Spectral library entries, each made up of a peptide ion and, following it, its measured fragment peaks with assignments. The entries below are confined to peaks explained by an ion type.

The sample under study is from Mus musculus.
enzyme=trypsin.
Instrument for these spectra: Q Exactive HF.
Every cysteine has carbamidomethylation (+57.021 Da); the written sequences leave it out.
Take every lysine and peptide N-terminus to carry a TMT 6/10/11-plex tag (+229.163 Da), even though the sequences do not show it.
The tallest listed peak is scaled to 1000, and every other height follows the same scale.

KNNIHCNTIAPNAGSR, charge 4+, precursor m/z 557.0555
<peaks>
"133.043","301" [imm. C(cam)]
"141.102","82" [int(AP-CO)]
"158.092","155" [y1-NH3]
"169.097","75" [int(AP)]
"175.119","337" [y1]
"186.087","116" [int(NA)]
"212.103","250" [int(PN)]
"230.170","956" [tag ion]
"275.081","123" [int(CN)]
"283.140","151" [int(APN)]
"301.156","117" [y6++]
"355.890","137" [b5+++]
"390.210","180" [y4]
"408.260","1000" [b3++]
"409.233","108" [b6+++]
"447.248","150" [b7+++]
"464.802","796" [b4++]
"487.226","189" [y5-NH3]
"504.253","258" [y5]
"533.332","732" [b5++]
"584.279","87" [y6-NH3]
"601.305","678" [y6]
"613.347","97" [b6++]
"670.369","94" [b7++]
"670.871","96" [b7++ isotope]
"672.342","490" [y7]
"711.887","91" [b8-H2O++]
"785.426","131" [y8]
"815.514","150" [b3]
"900.603","101" [a4]
"928.598","130" [b4]
</peaks>
Est. probability: 0.99

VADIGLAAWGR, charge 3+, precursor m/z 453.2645
<peaks>
"143.082","15" [int(AA)]
"143.118","74" [int(IG-CO)]
"157.134","11" [int(LA-CO)]
"158.093","90" [y1-NH3]
"159.092","262" [imm. W]
"171.113","39" [int(IG)]
"175.119","182" [y1]
"185.128","27" [int(LA)]
"201.100","10" [y3-NH3++]
"215.114","56" [y2-NH3]
"230.129","50" [int(AW-CO)]
"230.170","187" [tag ion]
"232.141","99" [y2]
"242.150","27" [int(GLA)]
"244.108","14" [int(WG)]
"258.124","52" [int(AW)]
"301.244","102" [a1]
"329.238","157" [b1]
"386.182","15" [int(AAWG)]
"400.276","138" [b2]
"401.193","94" [y3-NH3]
"418.220","189" [y3]
"472.230","26" [y4-NH3]
"489.257","223" [y4]
"515.303","1000" [b3]
"543.268","11" [y5-NH3]
"560.294","325" [y5]
"600.392","35" [a4]
"628.386","120" [b4]
"657.413","13" [a5]
"673.377","32" [y6]
"685.408","573" [b5]
"730.398","44" [y7]
"770.497","30" [a6]
"798.492","36" [b6]
</peaks>
Est. probability: 0.99

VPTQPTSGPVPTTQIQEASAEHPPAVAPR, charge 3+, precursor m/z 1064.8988
<peaks>
"175.119","161" [y1]
"230.114","137" [int(ASA)]
"230.171","868" [tag ion]
"255.145","132" [y2-NH3]
"301.244","560" [a1]
"309.156","171" [int(PTQ-H2O)]
"327.166","83" [int(PTQ)]
"329.239","1000" [b1]
"343.209","111" [y3]
"365.218","85" [int(PPAV)]
"428.214","256" [int(TQPT)]
"436.256","178" [int(PPAVA)]
"527.340","108" [b3]
"539.283","85" [int(PTSGPV)]
"610.368","129" [y6]
"627.405","48" [a4]
"655.398","495" [b4]
"690.393","80" [y7-NH3]
"707.420","875" [y7]
"844.479","180" [y8]
"853.500","120" [b6]
"940.530","81" [b7]
"955.496","48" [y28+++]
"973.521","80" [y9]
"997.551","122" [b8]
"1131.591","91" [y11]
"1165.677","90" [a10]
"1166.681","108" [a10 isotope]
"1193.673","234" [b10]
"1442.712","68" [y14-NH3]
</peaks>
Est. probability: 0.99